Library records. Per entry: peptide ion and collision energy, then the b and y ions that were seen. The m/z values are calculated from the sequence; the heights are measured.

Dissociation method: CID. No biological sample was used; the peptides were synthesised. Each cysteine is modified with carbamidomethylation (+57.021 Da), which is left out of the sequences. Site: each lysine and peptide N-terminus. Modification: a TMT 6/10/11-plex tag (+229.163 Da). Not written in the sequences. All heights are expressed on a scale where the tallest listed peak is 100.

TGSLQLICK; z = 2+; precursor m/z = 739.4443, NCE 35
331.218 : 13% <b1>
376.276 : 37% <y1>
381.741 : 2% <y4^2+>
388.239 : 11% <b2>
445.770 : 5% <y5^2+>
475.271 : 33% <b3>
536.306 : 100% <y2>
574.339 : 1% <y8^2+>
588.355 : 30% <b4>
649.390 : 70% <y3>
716.414 : 92% <b5>
762.474 : 58% <y4>
829.498 : 79% <b6>
890.533 : 41% <y5>
942.582 : 73% <b7>
1003.617 : 24% <y6>
1090.649 : 15% <y7>
1102.613 : 23% <b8>
1147.671 : 38% <y8>

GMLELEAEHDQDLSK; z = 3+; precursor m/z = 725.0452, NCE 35
287.192 : 2% <b1>
376.276 : 27% <y1>
418.232 : 8% <b2>
463.308 : 70% <y2>
531.316 : 11% <b3>
536.285 : 42% <y7^2+>
576.392 : 98% <y3>
600.807 : 6% <y8^2+>
620.316 : 36% <b9^2+>
636.325 : 33% <y9^2+>
660.359 : 48% <b4>
677.829 : 72% <b10^2+>
691.419 : 59% <y4>
700.846 : 3% <y10^2+>
741.858 : 28% <b11^2+>
757.388 : 9% <y11^2+>
773.443 : 28% <b5>
799.372 : 97% <b12^2+>
819.477 : 58% <y5>
821.910 : 8% <y12^2+>
855.914 : 50% <b13^2+>
878.452 : 5% <y13^2+>
899.430 : 16% <b14^2+>
902.485 : 67% <b6>
934.504 : 89% <y6>
973.523 : 50% <b7>
1071.563 : 17% <y7>
1102.565 : 100% <b8>
1200.606 : 3% <y8>
1239.624 : 2% <b9>
1271.643 : 3% <y9>
1354.651 : 2% <b10>

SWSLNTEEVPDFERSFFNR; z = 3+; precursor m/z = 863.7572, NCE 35
289.162 : 2% <y2>
317.202 : 4% <b1>
413.720 : 14% <y6^2+>
436.230 : 2% <y3>
503.282 : 6% <b2>
551.775 : 100% <y8^2+>
583.299 : 4% <y4>
590.314 : 10% <b3>
609.289 : 3% <y9^2+>
657.815 : 18% <y10^2+>
670.331 : 11% <y5>
703.398 : 12% <b4>
707.349 : 59% <y11^2+>
771.870 : 22% <y12^2+>
817.441 : 16% <b5>
826.432 : 2% <y6>
836.392 : 5% <y13^2+>
886.916 : 4% <y14^2+>
918.488 : 7% <b6>
943.937 : 4% <y15^2+>
960.470 : 4% <b14^2+>
1000.479 : 7% <y16^2+>
1003.987 : 2% <b15^2+>
1043.995 : 8% <y17^2+>
1047.531 : 16% <b7>
1077.521 : 3% <b16^2+>
1102.543 : 6% <y8>
1137.035 : 9% <y18^2+>
1151.055 : 3% <b17^2+>
1176.573 : 43% <b8>
1208.076 : 36% <b18^2+>
1217.570 : 47% <y9>
1275.642 : 21% <b9>
1314.623 : 4% <y10>
1413.691 : 1% <y11>
1487.722 : 24% <b11>
1763.833 : 4% <b13>

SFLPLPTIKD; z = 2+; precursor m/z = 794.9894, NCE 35
317.202 : 12% <b1>
401.747 : 1% <y5^2+>
464.271 : 51% <b2>
491.303 : 11% <y2>
577.355 : 84% <b3>
604.387 : 5% <y3>
674.407 : 10% <b4>
705.434 : 4% <y4>
728.471 : 25% <b9^2+>
802.487 : 43% <y5>
915.571 : 6% <y6>
985.592 : 4% <b7>
1012.624 : 100% <y7>
1098.676 : 4% <b8>
1125.708 : 12% <y8>
1272.776 : 6% <y9>

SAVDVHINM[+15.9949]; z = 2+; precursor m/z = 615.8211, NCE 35
280.096 : 19% <y2>
388.239 : 1% <b2>
393.180 : 12% <y3>
419.735 : 63% <b6^2+>
476.277 : 36% <b7^2+>
487.308 : 3% <b3>
530.239 : 13% <y4>
533.298 : 55% <b8^2+>
602.335 : 100% <b4>
629.308 : 57% <y5>
701.403 : 33% <b5>
744.334 : 2% <y6>
838.462 : 38% <b6>
951.546 : 47% <b7>

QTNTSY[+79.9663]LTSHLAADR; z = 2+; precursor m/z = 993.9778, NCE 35
290.146 : 4% <y2>
358.229 : 38% <b1>
361.183 : 22% <y3>
385.201 : 10% <y7^2+>
432.220 : 47% <y4>
459.276 : 23% <b2>
492.267 : 8% <y9^2+>
545.304 : 32% <y5>
573.319 : 40% <b3>
657.298 : 9% <y11^2+>
674.367 : 40% <b4>
682.363 : 56% <y6>
707.822 : 26% <y12^2+>
721.829 : 32% <b10^2+>
761.399 : 55% <b5>
764.843 : 75% <y13^2+>
769.395 : 57% <y7>
778.371 : 9% <b11^2+>
813.890 : 32% <b12^2+>
815.367 : 22% <y14^2+>
849.409 : 18% <b13^2+>
870.443 : 45% <y8>
906.922 : 58% <b14^2+>
983.527 : 30% <y9>
1004.429 : 3% <b6>
1117.513 : 30% <b7>
1218.561 : 13% <b8>
1226.557 : 25% <y10>
1305.593 : 10% <b9>
1313.589 : 28% <y11>
1414.636 : 36% <y12>
1442.651 : 17% <b10>
1528.679 : 23% <y13>
1555.735 : 44% <b11>
1626.773 : 32% <b12>
1629.727 : 51% <y14>
1697.810 : 14% <b13>
1812.837 : 100% <b14>

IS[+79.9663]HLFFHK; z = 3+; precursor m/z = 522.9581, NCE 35
188.642 : 1% <y1^2+>
257.171 : 71% <y2^2+>
324.159 : 8% <b3^2+>
330.705 : 62% <y3^2+>
343.254 : 4% <b1>
376.276 : 81% <y1>
380.701 : 19% <b4^2+>
404.239 : 100% <y4^2+>
454.236 : 24% <b5^2+>
460.781 : 37% <y5^2+>
510.253 : 7% <b2>
513.335 : 67% <y2>
529.311 : 4% <y6^2+>
596.299 : 18% <b7^2+>
612.810 : 2% <y7^2+>
647.312 : 11% <b3>
660.403 : 55% <y3>
760.396 : 36% <b4>
807.471 : 16% <y4>
907.464 : 16% <b5>
1054.532 : 11% <b6>

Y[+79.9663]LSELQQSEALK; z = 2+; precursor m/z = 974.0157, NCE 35
376.276 : 68% <y1>
473.200 : 37% <b1>
489.360 : 39% <y2>
560.397 : 60% <y3>
586.284 : 25% <b2>
637.861 : 1% <y9^2+>
673.316 : 8% <b3>
689.440 : 19% <y4>
776.472 : 66% <y5>
802.359 : 61% <b4>
904.530 : 47% <y6>
915.443 : 100% <b5>
1032.589 : 40% <y7>
1043.501 : 60% <b6>
1145.673 : 68% <y8>
1171.560 : 49% <b7>
1258.592 : 3% <b8>
1274.715 : 22% <y9>
1361.747 : 41% <y10>
1387.634 : 24% <b9>
1458.672 : 27% <b10>
1474.831 : 31% <y11>
1571.756 : 49% <b11>

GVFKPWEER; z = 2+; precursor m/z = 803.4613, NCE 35
287.192 : 9% <b1>
304.162 : 30% <y2>
358.672 : 13% <y5^2+>
386.260 : 19% <b2>
433.204 : 34% <y3>
445.797 : 8% <b4^2+>
494.323 : 1% <b5^2+>
533.328 : 12% <b3>
537.301 : 4% <y6^2+>
587.363 : 8% <b6^2+>
610.835 : 13% <y7^2+>
619.283 : 3% <y4>
651.884 : 25% <b7^2+>
660.369 : 11% <y8^2+>
716.336 : 100% <y5>
890.586 : 61% <b4>
1073.594 : 11% <y6>
1173.719 : 10% <b6>
1220.662 : 21% <y7>
1302.761 : 40% <b7>
1319.731 : 6% <y8>
1431.804 : 32% <b8>